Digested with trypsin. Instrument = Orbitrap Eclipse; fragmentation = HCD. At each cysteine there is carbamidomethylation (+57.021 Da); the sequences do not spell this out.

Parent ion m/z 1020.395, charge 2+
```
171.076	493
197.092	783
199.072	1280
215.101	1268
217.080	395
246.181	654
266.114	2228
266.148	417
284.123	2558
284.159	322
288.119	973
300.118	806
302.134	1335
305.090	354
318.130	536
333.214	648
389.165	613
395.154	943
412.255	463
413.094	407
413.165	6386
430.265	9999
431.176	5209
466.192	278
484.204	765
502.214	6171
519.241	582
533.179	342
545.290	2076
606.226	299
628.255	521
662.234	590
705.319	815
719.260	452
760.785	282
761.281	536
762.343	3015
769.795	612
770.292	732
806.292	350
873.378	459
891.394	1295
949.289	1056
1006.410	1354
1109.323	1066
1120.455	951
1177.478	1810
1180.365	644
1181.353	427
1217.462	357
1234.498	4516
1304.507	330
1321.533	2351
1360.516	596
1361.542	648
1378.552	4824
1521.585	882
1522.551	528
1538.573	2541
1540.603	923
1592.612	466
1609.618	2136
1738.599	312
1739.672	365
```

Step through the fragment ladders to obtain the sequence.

Precursor: m/z 1020.395; charge: 2+; neutral mass: 2038.775 Da.

Here is the y series, read from the C-terminus and starting from water plus a proton (19.018):
y2 246.181: +227.163 = perhaps K + V (order unknown)
y3 333.214: +87.033 = S
y4 430.265: +97.051 = P
y5 545.290: +115.025 = D
y6 705.319: +160.029 = C(+57.02)
y7 762.343: +57.024 = G
y8 891.394: +129.051 = E
y9 1006.410: +115.016 = D
y10 1120.455: +114.045 = N
y11 1177.478: +57.023 = G
y12 1234.498: +57.020 = G
y13 1321.533: +87.035 = S
y14 1378.552: +57.019 = G
y15 1538.573: +160.021 = C(+57.02)
y16 1609.618: +71.045 = A
Delta (MH+ - last y): 430.16 = a gap, left open

b ladder, read from the N-terminal end, beginning with a proton (1.007):
b2 215.101: +214.094 = perhaps D + V (order unknown)
b3 302.134: +87.033 = S
b4 431.176: +129.042 = E
b5 502.214: +71.038 = A
b6 662.234: +160.020 = C(+57.02)
b7 719.260: +57.026 = G
b8 806.292: +87.032 = S

Sequence with mass gaps: [214.094]SEACGSGGNDEGCDPS[227.163].

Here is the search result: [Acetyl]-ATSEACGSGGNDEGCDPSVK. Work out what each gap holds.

Gap 214.094 -> [Acetyl]-AT (214.095)
Gap 227.163 -> VK (227.163)
Peptide mass: 2038.784 Da (calculated).

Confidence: confident
Annotated peaks: 197.092 is b(2)-18; 199.072 is SE-18 internal; 215.101 is b(2); 217.080 is SE internal; 246.181 is y(2); 266.148 is PSV-18 internal; 284.123 is b(3)-18; 284.159 is PSV internal; 288.119 is SEA internal; 300.118 is DPS internal; 302.134 is b(3); 305.090 is CGS internal; 318.130 is TSE internal; 333.214 is y(3); 389.165 is TSEA internal; 412.255 is y(4)-18; 413.165 is b(4)-18; 430.265 is y(4); 431.176 is b(4); 484.204 is b(5)-18; 502.214 is b(5); 545.290 is y(5); 662.234 is b(6); 705.319 is y(6); 719.260 is b(7); 760.785 is y(15)-18^2; 761.281 is y(15)-17^2; 762.343 is y(7); 769.795 is y(15)^2; 770.292 is y(15)^2 M+1; 806.292 is b(8); 873.378 is y(8)-18; 891.394 is y(8); 1006.410 is y(9); 1120.455 is y(10); 1177.478 is y(11); 1217.462 is y(12)-17; 1234.498 is y(12); 1304.507 is y(13)-17; 1321.533 is y(13); 1361.542 is y(14)-17; 1378.552 is y(14); 1538.573 is y(15); 1592.612 is y(16)-17; 1609.618 is y(16)